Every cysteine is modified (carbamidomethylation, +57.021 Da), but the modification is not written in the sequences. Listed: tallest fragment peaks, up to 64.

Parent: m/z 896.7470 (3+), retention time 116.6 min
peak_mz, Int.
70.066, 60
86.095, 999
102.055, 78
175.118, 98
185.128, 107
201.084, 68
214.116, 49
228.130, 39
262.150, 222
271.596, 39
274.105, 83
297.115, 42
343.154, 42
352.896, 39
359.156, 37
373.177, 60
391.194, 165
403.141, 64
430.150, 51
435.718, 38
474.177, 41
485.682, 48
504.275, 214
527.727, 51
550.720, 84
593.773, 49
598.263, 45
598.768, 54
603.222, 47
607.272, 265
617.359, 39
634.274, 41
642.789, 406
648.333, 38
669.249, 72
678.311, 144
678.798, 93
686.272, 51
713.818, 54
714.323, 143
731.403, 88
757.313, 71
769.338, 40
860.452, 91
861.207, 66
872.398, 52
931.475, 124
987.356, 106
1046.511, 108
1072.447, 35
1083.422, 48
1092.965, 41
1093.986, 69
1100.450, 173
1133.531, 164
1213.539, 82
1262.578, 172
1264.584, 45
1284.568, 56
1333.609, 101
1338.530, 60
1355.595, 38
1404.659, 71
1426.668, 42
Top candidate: QDGQEQADDIIAAAESDAENILESR [secure]
Modified residues: none; Elemental formula: C108H174N32O48; Calculated mass: 2687.2158 Da; Error: +1.2 ppm; Explained intensity: 61%; Backbone bonds with an ion: 18 of 24; Order taken from the database: Q1-Q6
Fragment annotation: 175.118 (y1+), 262.150 (y2+), 391.194 (y3+), 504.275 (y4+), 617.359 (y5+), 731.403 (y6+), 860.452 (y7+), 931.475 (y8+), 1046.511 (y9+), 1133.531 (y10+), 1262.578 (y11+), 1333.609 (y12+), 1404.659 (y13+), 686.272 (b6+), 757.313 (b7+), 987.356 (b9+), 1100.450 (b10+), 1213.539 (b11+), 1284.568 (b12+), 1355.595 (b13+), 1426.668 (b14+), 373.177 (y3-H2O+), 669.249 (b6-NH3+), 1083.422 (b10-NH3+), 1072.447 (a10+), 185.128 (internal-IA), 214.116 (internal-AAA), 274.105 (internal-SDA), 359.156 (internal-AAES), 86.095 (imm L/I), 102.055 (imm E)

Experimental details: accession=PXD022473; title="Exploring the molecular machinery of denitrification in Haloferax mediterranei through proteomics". Source organism: Haloferax mediterranei ATCC 33500. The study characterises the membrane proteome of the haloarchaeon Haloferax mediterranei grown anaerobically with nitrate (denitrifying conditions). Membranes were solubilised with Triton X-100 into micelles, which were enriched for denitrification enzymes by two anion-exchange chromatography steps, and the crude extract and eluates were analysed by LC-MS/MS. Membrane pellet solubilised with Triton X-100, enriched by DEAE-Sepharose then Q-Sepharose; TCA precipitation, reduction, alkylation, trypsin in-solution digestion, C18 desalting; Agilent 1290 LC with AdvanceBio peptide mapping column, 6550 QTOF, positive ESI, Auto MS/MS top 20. The digest was prepared with trypsin. Fragmentation was carried out by CID.